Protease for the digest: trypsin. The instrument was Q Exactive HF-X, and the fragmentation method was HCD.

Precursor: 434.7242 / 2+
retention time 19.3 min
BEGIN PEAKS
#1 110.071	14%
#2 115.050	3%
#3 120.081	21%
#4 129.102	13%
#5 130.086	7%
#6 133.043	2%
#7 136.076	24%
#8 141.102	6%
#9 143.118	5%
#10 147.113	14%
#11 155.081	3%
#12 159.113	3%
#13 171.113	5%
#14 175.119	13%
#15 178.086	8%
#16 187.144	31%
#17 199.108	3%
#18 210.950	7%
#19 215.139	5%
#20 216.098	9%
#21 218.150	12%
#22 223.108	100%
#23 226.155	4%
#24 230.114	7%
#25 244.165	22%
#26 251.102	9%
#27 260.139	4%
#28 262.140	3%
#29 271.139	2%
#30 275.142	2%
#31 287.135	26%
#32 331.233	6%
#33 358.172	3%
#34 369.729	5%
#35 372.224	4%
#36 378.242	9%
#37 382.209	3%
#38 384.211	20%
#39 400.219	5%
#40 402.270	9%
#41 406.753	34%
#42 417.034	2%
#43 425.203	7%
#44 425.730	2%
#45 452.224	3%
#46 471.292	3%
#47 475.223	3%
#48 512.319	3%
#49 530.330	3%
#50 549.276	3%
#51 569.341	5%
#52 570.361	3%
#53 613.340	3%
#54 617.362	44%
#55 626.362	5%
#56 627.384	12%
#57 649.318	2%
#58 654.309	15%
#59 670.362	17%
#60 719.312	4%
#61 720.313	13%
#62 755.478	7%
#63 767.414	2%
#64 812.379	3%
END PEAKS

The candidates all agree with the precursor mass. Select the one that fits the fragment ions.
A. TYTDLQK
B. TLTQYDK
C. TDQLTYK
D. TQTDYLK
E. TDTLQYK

It's B: TLTQYDK.

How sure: 85%
Fragment assignments:
* 129.10 = y1-H2O
* 130.09 = y1-NH3
* 136.08 = immonium Y
* 147.11 = y1
* 187.14 = a2
* 215.14 = b2
* 262.14 = y2
* 425.20 = y3
* 654.31 = y5
Looks chimeric with: SYSQAIAK (2+), giving y2 218.15, b2 251.10, y3 331.23, y4 402.27, y5 530.33, y6 617.36